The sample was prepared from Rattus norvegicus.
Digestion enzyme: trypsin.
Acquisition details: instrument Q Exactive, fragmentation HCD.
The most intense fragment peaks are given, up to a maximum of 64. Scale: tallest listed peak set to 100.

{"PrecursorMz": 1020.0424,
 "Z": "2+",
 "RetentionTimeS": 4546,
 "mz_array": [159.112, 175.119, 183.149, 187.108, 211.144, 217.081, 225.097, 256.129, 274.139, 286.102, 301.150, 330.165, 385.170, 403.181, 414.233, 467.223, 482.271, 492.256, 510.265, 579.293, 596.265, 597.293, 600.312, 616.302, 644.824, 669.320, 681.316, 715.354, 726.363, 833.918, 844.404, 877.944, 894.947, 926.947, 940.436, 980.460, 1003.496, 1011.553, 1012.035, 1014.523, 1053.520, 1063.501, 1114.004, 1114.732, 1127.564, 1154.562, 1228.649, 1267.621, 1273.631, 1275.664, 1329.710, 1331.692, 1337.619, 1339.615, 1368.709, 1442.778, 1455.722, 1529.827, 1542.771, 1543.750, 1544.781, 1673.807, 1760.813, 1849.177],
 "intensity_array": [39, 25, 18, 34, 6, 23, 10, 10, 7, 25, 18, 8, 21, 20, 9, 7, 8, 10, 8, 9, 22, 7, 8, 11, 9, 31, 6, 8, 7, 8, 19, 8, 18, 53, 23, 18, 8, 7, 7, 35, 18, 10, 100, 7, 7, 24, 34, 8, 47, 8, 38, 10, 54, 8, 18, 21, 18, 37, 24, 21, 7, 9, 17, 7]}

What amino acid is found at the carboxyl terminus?
Arginine (R).

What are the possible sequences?
- SVVSHSLTTLGIEVSEQPR (confidence 0.98)

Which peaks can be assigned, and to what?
{"a2": 159.112, "y1": 175.119, "b2": 187.108, "a5": 482.271, "b5-H2O": 492.256, "b5": 510.265, "b6-H2O": 579.293, "b6": 597.293, "y5": 616.302, "y7": 844.404, "y9": 1014.523, "y11": 1228.649, "y12": 1329.710, "y13": 1442.778, "y14": 1529.827}

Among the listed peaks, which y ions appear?
y1, y5, y7, y9, y11, y12, y13 and y14.